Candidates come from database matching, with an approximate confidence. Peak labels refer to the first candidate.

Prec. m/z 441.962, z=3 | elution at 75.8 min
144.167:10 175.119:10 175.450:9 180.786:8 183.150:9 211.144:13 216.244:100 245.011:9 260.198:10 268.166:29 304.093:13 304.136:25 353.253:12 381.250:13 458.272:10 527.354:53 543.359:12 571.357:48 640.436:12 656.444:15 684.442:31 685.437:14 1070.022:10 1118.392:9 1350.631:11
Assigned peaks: y5 527.35, b5 571.36, b6 684.44, int LPG 268.17, a6 656.44, int ILPG 381.25, y6 640.44, a5 543.36, b4 458.27, y2 260.20
What it could be: {"RITSLILPGIIK": "fairly confident"}
Modified residues: none; Backbone bonds with an ion: 5 of 11; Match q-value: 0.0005; Source protein: Guanylate cyclase soluble subunit alpha-1 (GUCY1A1, P19687); Residues: 210-221; Organism: Bos taurus; Measured neutral mass: 1322.864 Da

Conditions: The sample originates from Bos taurus. Experimental condition: material: anterior pituitary; time: 21 weeks of age. The proteins were cleaved with trypsin. Precursors were fragmented using HCD; instrument: Q Exactive HF.